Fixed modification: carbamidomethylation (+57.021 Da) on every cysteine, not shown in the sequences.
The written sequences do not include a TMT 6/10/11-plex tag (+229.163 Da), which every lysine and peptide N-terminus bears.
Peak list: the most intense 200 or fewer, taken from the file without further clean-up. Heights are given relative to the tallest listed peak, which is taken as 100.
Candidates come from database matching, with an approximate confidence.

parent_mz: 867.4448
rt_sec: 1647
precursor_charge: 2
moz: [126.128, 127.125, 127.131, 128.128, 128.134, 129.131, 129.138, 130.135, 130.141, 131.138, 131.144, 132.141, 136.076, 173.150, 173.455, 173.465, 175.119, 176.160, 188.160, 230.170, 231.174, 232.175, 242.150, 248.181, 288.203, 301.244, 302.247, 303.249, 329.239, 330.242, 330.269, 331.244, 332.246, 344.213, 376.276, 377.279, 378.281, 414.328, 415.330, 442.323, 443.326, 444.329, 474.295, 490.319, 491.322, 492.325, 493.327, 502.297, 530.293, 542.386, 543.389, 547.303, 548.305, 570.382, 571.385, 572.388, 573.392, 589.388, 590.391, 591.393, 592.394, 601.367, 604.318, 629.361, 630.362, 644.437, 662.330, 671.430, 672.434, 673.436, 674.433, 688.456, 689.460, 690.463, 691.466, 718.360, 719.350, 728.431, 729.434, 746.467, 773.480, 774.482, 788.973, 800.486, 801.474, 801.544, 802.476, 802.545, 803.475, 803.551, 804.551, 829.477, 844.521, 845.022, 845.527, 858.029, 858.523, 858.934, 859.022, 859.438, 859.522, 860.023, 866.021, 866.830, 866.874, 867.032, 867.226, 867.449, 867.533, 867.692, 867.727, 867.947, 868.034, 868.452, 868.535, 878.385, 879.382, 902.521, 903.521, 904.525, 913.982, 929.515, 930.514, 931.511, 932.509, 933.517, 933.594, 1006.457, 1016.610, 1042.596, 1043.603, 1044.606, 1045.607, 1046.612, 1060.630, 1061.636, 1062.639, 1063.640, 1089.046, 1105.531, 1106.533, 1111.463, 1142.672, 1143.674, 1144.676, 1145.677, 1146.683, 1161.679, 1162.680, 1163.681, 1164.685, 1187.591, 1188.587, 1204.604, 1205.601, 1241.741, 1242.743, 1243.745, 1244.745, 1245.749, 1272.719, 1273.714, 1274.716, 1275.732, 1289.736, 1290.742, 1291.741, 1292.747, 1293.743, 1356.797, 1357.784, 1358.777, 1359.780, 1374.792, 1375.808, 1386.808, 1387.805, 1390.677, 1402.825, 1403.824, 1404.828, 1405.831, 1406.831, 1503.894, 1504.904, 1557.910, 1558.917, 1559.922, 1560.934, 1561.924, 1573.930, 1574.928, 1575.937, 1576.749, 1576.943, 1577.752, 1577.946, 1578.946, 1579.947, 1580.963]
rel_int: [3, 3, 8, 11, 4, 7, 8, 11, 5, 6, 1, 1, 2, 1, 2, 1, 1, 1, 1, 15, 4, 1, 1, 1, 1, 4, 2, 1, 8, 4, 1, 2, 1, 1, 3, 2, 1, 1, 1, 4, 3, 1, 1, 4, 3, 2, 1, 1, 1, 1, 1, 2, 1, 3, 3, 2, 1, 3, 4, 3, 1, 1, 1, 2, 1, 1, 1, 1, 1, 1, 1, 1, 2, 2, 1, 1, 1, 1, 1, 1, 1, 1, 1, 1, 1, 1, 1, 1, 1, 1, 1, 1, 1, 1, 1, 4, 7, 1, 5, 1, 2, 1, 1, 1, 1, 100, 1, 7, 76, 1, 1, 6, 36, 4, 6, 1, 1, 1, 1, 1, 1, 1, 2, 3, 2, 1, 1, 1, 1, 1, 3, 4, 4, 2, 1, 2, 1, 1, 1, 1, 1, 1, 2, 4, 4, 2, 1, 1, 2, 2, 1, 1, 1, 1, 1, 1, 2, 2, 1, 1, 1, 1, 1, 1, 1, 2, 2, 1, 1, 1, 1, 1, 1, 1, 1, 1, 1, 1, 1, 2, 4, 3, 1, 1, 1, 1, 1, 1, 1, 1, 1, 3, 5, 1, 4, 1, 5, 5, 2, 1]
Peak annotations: 175.119 y1 +R, 288.203 y2 +I, 547.303 y4 +MQ, 662.330 y5 +D, 1006.457 y9, 1105.531 y10 +V, 1204.604 y11 +V, 1390.677 y12 +W, 344.213 b1 +N, 530.293 b2 +W, 629.361 b3 +V, 728.431 b4 +V, 829.477 b5 +T, 1187.591 b9, 502.297 a2, 601.367 a3, 858.934 p-NH3++, 867.449 p++, 230.170 cleaved tag, 126.128 tag reporter, 127.125 tag reporter, 127.131 tag reporter, 128.128 tag reporter, 128.134 tag reporter, 129.131 tag reporter, 129.138 tag reporter, 130.135 tag reporter, 130.141 tag reporter, 131.138 tag reporter, 131.144 tag reporter, 132.141 tag reporter isotope, 231.174 cleaved tag isotope, 232.175 cleaved tag 2nd isotope, 548.305 y4 isotope, 630.362 b3 isotope, 729.434 b4 isotope, 859.438 p-NH3++ isotope, 1106.533 y10 isotope, 1188.587 b9 isotope, 1205.601 y11 isotope
Peptide matches:
  NWVVTGADDMQIR (confidence 90%)
Intensity explained: 20%; From protein: Coatomer subunit beta' (COPB2, P35606); Organism: Homo sapiens; Precursor neutral mass: 1732.875 Da; Stretches of unproven order: G6-D8, M10-Q11

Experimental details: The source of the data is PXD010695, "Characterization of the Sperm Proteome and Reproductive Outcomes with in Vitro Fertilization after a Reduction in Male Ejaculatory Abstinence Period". Derived from Homo sapiens. Experimental condition: material: sperm from semen; clinical group: normal. Protein cleavage by trypsin. The peptide ions were fragmented by HCD; the mass spectrometer was Orbitrap Fusion.